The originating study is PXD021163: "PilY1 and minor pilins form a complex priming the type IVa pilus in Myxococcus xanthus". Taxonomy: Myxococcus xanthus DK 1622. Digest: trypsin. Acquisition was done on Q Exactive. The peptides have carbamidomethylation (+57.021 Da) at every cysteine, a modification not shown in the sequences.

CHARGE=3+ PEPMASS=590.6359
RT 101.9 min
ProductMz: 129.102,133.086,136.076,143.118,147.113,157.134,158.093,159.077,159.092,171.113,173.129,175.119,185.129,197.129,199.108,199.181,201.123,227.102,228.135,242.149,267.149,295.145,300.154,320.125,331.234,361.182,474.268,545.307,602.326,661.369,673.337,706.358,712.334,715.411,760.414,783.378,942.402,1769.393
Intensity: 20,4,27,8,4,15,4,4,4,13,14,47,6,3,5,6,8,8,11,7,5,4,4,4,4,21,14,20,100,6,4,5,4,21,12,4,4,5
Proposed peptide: FFQAEDFGLIGAIADR
Assignment confidence: 99%
Modified residues: none | Chemical formula: C82H120N20O24 | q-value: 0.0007 | Taxon: Myxococcus xanthus | Neutral mass: 1768.886 Da
Fragment matches:
- int. GL-CO, 143.118
- int. AI-CO, 157.134
- y1-NH3, 158.093
- int. GL, 171.113
- y1, 175.119
- int. AI, 185.129
- int. IGA, 242.149
- a2, 267.149
- b2, 295.145
- int. IAD, 300.154
- int. DFG, 320.125
- y3, 361.182
- y4, 474.268
- y5, 545.307
- y6, 602.326
- y7, 715.411
- b8, 942.402